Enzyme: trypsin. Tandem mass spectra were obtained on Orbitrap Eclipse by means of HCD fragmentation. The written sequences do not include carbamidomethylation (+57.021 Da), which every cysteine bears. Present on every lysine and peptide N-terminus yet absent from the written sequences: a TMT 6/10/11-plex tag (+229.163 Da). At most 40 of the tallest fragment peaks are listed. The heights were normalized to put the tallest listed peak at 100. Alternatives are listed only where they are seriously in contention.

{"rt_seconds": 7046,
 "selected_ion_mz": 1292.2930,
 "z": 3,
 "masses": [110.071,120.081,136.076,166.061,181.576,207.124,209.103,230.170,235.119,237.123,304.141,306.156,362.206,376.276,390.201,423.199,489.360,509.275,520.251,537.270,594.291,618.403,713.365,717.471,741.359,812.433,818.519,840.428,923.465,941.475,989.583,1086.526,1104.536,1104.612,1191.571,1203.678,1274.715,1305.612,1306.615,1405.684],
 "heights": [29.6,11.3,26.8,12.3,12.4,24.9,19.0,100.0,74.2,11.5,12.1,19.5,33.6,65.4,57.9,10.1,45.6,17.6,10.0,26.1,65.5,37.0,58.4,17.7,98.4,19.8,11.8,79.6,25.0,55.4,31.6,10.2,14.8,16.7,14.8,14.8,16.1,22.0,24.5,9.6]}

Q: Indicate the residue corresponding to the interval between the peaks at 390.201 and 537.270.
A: The observed gap, 147.069, agrees with the residue mass of phenylalanine (F), 147.068.

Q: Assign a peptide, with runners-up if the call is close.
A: CFGFVTYSNVEEADAAM(ox)AASPHAVDGNTVELK
Conf.: 99%

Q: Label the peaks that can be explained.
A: 376.276 -> y1, 489.360 -> y2, 618.403 -> y3, 717.471 -> y4, 818.519 -> y5, 989.583 -> y7, 1104.612 -> y8, 1203.678 -> y9, 1274.715 -> y10, 390.201 -> b1, 537.270 -> b2, 594.291 -> b3, 741.359 -> b4, 840.428 -> b5, 941.475 -> b6, 1104.536 -> b7, 1191.571 -> b8, 1305.612 -> b9, 923.465 -> b6-H2O, 1086.526 -> b7-H2O, 362.206 -> a1, 509.275 -> a2, 713.365 -> a4, 812.433 -> a5, 207.124 -> int PH-CO, 209.103 -> int HA, 235.119 -> int PH, 306.156 -> int PHA, 423.199 -> int HAVD, 520.251 -> int PHAVD, 110.071 -> Imm-H, 120.081 -> Imm-F, 136.076 -> Imm-Y, 230.170 -> tag ion, 1306.615 -> b9 13C

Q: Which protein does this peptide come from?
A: Heterogeneous nuclear ribonucleoprotein A0 (Hnrnpa0, Q9CX86), residues 49 to 80.

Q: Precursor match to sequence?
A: Error in ppm: -0.6 (calculated m/z 1292.2938).